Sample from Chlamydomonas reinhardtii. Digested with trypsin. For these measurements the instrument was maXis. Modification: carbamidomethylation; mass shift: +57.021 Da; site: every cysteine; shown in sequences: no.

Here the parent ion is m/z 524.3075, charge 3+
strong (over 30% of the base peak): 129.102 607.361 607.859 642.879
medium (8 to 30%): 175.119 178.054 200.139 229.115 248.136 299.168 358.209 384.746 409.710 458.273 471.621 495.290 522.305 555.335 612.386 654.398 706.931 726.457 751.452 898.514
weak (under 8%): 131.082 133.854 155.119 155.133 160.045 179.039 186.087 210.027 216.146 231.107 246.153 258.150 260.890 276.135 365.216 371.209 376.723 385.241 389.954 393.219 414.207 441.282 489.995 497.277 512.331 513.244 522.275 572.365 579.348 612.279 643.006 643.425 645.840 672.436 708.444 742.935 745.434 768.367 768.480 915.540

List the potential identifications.
SAKAGLQFPVGRIAR 0.99

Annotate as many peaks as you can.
{"y1": 175.119, "y2": 246.153, "y5": 572.365, "y7": 768.480, "y7++": 384.746, "y8": 915.540, "y8++": 458.273, "y9++": 522.305, "y11++": 607.361, "y12++": 642.879, "y13++": 706.931, "y13+++": 471.621, "b4": 358.209, "y5-NH3": 555.335, "y6-NH3": 654.398, "y7-NH3": 751.452, "y8-NH3": 898.514, "b8-H2O++": 393.219, "a2": 131.082, "int(AK)": 200.139, "int(QF)": 276.135, "y11++ isotope": 607.859}